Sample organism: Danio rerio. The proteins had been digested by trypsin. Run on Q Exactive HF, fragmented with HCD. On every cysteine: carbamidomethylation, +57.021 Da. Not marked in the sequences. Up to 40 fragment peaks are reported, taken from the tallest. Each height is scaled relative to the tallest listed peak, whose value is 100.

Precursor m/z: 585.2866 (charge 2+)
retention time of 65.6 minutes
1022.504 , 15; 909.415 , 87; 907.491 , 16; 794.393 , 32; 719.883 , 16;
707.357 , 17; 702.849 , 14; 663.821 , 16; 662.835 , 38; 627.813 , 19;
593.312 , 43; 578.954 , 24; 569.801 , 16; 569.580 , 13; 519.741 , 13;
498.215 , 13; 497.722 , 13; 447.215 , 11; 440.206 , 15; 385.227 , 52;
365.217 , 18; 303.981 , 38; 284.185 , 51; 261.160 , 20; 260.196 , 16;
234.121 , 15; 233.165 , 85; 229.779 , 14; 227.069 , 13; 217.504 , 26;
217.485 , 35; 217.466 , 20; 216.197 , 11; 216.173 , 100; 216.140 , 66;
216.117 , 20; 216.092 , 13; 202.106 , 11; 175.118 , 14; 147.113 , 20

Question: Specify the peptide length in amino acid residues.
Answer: It has 10 residues.

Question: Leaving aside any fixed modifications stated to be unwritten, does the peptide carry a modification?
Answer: No modifications to list.

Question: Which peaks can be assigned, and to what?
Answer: 147.113 (y1), 233.165 (a2), 261.160 (b2), 365.217 (y3), 593.312 (y5), 707.357 (y6), 794.393 (y7), 909.415 (y8), 1022.504 (y9)

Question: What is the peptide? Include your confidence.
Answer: FLDSNPMFAK
Confidence in the match: 99%
Could also be: none close

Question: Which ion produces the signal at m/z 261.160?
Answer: The peak at m/z 261.160 is the ion b2, which here means the first 2 residues (FL), charge 1+.

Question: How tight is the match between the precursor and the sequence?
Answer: 0.0 ppm, based on a calculated m/z of 585.2866.

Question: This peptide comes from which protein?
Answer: Phosphodiesterase (pde6a, Q800E7), residues 12 to 21.

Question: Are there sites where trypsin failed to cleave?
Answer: Zero missed sites.